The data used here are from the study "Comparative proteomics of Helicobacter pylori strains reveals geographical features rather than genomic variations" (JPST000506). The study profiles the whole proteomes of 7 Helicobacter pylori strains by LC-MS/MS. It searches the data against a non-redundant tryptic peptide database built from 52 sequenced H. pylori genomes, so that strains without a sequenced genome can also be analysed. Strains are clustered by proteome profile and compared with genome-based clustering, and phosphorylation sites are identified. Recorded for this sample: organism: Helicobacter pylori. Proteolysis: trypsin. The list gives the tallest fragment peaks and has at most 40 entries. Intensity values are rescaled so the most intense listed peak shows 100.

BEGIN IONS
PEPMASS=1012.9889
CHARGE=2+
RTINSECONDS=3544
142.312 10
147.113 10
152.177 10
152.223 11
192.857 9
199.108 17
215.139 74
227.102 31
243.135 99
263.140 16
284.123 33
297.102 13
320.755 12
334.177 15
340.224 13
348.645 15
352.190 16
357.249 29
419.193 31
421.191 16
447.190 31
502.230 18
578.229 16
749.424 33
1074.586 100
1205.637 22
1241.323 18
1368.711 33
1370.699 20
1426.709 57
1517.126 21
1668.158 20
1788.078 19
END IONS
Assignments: y1 = 147.113; TP internal = 199.108; a2 = 215.139; PE internal = 227.102; b2 = 243.135; PEG internal = 284.123; y3-NH3 = 340.224; y3 = 357.249; PEGY internal = 447.190; PEGYM internal = 578.229; y7 = 749.424; y10 = 1074.586; y11 = 1205.637; y12 = 1368.711
ID: ELMPEGYMPLDGSFTPIK
Reliability: 90%
PTMs: none
Calculated monoisotopic mass: 2023.9635 Da
Share of listed intensity explained: 61%
Backbone bonds with an ion: 7 of 17
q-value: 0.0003
Protein match: DNA-directed RNA polymerase subunit alpha (rpoA, P56001)
Position in protein: 167-184
Residues whose order the peaks leave open: E1-L2, M3-G6, P9-D11, G12-T15, P16-I17